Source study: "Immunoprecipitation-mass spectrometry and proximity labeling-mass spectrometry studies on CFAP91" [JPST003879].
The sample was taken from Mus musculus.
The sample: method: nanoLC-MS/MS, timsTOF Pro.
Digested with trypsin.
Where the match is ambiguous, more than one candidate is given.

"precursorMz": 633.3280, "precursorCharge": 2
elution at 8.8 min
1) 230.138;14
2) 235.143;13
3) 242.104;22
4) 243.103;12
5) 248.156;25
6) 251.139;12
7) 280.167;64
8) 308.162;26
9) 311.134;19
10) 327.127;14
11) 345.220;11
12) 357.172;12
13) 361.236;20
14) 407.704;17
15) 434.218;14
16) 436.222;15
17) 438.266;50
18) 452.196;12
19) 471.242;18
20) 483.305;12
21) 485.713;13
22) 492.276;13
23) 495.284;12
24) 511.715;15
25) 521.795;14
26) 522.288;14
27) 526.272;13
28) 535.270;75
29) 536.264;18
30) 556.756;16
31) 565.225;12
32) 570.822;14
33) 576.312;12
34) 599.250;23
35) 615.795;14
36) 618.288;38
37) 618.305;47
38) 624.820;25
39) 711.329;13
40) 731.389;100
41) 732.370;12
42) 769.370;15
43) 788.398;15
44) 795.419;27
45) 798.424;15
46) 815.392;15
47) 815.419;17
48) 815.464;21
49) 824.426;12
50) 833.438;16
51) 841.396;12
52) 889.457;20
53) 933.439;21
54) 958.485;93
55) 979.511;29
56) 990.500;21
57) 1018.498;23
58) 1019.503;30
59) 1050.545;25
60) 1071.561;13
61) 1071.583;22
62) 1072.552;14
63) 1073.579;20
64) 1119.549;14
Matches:
* [Carbamidomethyl]-HIYFITGETK (confidence 0.80)
* H[Carbamidomethyl]IYFITGETK (confidence 0.10)
The site of the modification is ambiguous.
Source protein: Heat shock protein HSP 90-alpha (Hsp90aa1, P07901); Location: 491-500
Peaks accounted for under the best match: 248.156 is y2 +TK, 434.218 is y4 +GE, 535.270 is y5 +T, 795.419 is y7 +FI, 958.485 is y8 +Y, 1071.583 is y9 +I, 471.242 is b3 +[Carbamidomethyl]-HIY, 618.305 is b4 +F, 731.389 is b5 +I, 889.457 is b7 +TG, 1018.498 is b8 +E, 1119.549 is b9 +T, 436.222 is b7-H2O 2+, 990.500 is a8, 624.820 is parent-NH3 2+